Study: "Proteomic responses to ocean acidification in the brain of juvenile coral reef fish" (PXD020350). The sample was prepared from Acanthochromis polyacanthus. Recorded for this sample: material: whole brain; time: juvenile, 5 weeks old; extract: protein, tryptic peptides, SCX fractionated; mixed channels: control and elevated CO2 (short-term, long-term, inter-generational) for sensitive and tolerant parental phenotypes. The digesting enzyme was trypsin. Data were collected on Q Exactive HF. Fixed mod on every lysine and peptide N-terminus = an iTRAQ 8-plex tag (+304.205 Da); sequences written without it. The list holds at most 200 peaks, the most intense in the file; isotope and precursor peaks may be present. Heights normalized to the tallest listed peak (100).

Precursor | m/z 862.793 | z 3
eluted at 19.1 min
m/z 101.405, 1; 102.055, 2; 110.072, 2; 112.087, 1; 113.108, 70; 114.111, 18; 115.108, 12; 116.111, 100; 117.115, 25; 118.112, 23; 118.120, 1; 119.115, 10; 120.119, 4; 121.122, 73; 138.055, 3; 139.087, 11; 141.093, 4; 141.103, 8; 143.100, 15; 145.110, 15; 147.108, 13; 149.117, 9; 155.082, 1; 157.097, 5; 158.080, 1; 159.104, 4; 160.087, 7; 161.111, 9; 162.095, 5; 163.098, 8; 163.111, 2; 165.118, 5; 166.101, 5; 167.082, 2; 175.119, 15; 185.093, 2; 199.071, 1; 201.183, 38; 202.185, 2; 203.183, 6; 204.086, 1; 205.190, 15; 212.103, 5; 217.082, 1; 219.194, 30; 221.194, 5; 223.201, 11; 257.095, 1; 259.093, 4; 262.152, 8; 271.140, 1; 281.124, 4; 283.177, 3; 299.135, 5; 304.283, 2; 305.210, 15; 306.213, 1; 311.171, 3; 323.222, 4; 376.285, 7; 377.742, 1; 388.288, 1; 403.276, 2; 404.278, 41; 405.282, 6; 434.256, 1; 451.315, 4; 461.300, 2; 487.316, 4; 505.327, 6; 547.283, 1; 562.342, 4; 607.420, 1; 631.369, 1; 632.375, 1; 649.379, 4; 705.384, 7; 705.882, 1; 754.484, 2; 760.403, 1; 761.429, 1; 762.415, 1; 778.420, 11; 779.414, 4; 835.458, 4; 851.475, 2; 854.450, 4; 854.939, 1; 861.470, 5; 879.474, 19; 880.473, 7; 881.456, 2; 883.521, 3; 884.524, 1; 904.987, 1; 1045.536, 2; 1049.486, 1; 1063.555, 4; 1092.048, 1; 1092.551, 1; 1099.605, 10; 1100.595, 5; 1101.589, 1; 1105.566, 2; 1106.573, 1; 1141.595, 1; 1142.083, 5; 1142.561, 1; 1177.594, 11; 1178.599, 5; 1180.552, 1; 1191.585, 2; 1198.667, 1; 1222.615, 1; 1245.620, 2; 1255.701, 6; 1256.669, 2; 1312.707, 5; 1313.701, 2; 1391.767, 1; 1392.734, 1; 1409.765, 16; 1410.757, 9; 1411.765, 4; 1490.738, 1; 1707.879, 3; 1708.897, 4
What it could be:
* VTGSETPSNPGGVSEEFKR (prob. 99%)
Formula: C97[13C]14H180N30[15N]2O38
Calculated monoisotopic mass: 2585.3547 Da
Share of listed intensity explained: 65%
Bonds covered: 16 of 18
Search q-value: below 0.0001
From protein: Pre-mRNA-splicing factor ATP-dependent RNA helicase PRP16 (A0A3Q1EWQ5)
Fragment annotation: 102.055 immonium E, 112.087 immonium R-NH3, 113.108 reporter, 114.111 reporter, 115.108 reporter, 116.111 reporter, 117.115 reporter, 118.112 reporter, 118.120 reporter, 119.115 reporter, 120.119 reporter, 121.122 reporter, 175.119 y1, 212.103 PGG internal, 281.124 PSN-H2O internal, 299.135 PSN internal, 305.210 intact tag, 306.213 intact tag isotope, 311.171 PGGV internal, 376.285 a1, 377.742 y3++, 404.278 b1, 405.282 b1 isotope, 487.316 b2-H2O, 505.327 b2, 562.342 b3, 607.420 y2, 631.369 b4-H2O, 632.375 b4-H2O isotope, 649.379 b4, 705.384 y10++, 705.882 y10++ isotope, 754.484 y3, 760.403 b5-H2O, 762.415 y11++, 778.420 b5, 851.475 a6, 854.450 y13++, 879.474 b6, 880.473 b6 isotope, 883.521 y4, 884.524 y4 isotope, 904.987 y14++, 1045.536 b8-H2O, 1063.555 b8, 1092.048 y18++, 1092.551 y18++ isotope, 1099.605 y6, 1177.594 b9, 1178.599 b9 isotope, 1198.667 y7, 1255.701 y8, 1312.707 y9, 1313.701 y9 isotope, 1391.767 y10-H2O, 1392.734 y10-NH3, 1409.765 y10, 1410.757 y10 isotope, 1411.765 y10 2nd isotope, 1707.879 y13